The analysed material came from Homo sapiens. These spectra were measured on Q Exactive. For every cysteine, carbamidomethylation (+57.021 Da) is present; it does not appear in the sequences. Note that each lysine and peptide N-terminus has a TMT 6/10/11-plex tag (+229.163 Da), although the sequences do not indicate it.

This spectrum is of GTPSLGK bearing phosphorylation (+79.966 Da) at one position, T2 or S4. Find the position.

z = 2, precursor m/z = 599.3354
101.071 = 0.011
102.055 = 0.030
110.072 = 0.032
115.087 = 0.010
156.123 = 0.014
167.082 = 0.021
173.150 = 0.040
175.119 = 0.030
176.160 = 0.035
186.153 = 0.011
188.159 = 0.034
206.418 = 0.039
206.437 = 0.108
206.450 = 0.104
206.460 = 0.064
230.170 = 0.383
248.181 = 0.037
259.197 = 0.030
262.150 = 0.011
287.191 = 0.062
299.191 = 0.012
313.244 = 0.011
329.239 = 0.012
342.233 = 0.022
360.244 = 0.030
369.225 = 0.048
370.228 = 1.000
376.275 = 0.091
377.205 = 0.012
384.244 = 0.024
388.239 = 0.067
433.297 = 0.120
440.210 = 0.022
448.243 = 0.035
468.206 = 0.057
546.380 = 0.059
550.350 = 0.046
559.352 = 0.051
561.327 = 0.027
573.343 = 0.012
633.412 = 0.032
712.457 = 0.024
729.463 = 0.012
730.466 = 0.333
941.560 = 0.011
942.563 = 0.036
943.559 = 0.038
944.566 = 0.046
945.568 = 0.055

Take b2+ at 468.206, y4+ at 633.412 and y5+ at 730.466: this evidence fits T2 and not S4. T2 is the site: GT[Phospho]PSLGK.

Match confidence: confident
Fragment annotation: whole tag (230.170), a1+ (259.197), b1+ (287.191), b2-H3PO4+ (370.228), y1+ (376.275), y2+ (433.297), a2+ (440.210), b2+ (468.206), y3+ (546.380), p-H3PO4++ (550.350), y4+ (633.412), y5-H2O+ (712.457), y5+ (730.466)